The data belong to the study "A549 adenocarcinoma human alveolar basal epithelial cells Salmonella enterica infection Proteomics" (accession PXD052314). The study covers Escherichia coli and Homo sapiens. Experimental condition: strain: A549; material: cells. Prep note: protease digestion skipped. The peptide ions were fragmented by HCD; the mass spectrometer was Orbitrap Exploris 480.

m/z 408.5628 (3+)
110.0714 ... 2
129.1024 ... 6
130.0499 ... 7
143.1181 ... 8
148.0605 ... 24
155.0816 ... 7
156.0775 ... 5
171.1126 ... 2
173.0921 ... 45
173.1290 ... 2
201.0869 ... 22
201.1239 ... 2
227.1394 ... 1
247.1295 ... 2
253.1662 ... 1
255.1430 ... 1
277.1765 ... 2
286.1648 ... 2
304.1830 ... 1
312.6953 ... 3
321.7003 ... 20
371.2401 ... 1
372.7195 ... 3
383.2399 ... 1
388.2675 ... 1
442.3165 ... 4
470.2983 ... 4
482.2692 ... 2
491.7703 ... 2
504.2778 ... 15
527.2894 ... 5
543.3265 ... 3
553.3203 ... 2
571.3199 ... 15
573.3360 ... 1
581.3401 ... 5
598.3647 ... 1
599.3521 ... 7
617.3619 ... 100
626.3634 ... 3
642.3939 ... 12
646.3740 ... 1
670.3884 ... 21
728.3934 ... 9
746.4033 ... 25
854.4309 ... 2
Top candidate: GLAKDDQLKVH
Match confidence: probable
Close rivals: -
Elemental formula: C53H90N16O17
Theoretical neutral mass: 1222.6670 Da
Matched intensity: 8%
Bonds covered: 7 of 10
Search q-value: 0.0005
Protein match: Eukaryotic translation initiation factor 1 (EIF1, P41567)
Residues: 101-111
Annotated peaks:
143.12: a_2
527.29: y_9(2+)
156.08: y_1
312.70: y_5(2+)
110.07: imm. H
171.11: b_2
854.43: y_7
491.77: y_8(2+)
304.18: y_5-NH3(2+)
255.14: y_2
383.24: y_3